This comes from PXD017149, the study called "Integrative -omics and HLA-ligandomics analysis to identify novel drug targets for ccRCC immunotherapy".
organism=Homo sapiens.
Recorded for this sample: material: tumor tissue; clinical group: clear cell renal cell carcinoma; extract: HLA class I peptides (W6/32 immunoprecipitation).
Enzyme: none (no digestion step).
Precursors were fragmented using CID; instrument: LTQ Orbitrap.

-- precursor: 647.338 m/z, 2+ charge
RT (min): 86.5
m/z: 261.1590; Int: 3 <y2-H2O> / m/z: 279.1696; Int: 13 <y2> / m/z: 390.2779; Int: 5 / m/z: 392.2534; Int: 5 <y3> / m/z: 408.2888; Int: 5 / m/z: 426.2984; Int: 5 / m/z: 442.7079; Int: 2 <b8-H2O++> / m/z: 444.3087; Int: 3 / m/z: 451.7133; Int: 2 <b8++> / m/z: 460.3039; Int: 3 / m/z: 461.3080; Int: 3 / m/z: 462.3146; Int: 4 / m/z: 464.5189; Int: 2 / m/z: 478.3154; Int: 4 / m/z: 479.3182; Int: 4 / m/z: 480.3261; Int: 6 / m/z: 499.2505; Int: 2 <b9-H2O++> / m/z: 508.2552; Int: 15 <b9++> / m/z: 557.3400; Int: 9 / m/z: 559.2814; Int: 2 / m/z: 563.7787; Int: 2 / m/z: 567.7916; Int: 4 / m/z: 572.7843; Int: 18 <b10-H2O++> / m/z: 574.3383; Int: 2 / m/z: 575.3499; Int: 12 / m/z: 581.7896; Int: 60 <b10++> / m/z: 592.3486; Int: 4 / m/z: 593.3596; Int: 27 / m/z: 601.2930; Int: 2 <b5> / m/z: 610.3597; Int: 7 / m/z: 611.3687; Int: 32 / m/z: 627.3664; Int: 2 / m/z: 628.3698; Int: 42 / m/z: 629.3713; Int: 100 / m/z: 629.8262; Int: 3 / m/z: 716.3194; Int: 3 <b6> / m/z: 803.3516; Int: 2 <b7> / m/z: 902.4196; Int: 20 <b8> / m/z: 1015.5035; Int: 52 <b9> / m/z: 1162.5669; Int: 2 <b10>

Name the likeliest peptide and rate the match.
REDSLDSVLFL (confidence 99%)

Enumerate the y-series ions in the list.
y2 and y3.

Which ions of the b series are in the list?
b5, b6, b7, b8, b9 and b10.

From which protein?
Cullin-4A (CUL4A, Q13619), residues 122 to 132; it is shared, with other genes numbering 1.

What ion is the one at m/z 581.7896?
The signal at m/z 581.7896 is annotated b10++: the first 10 residues (REDSLDSVLF), charge 2+.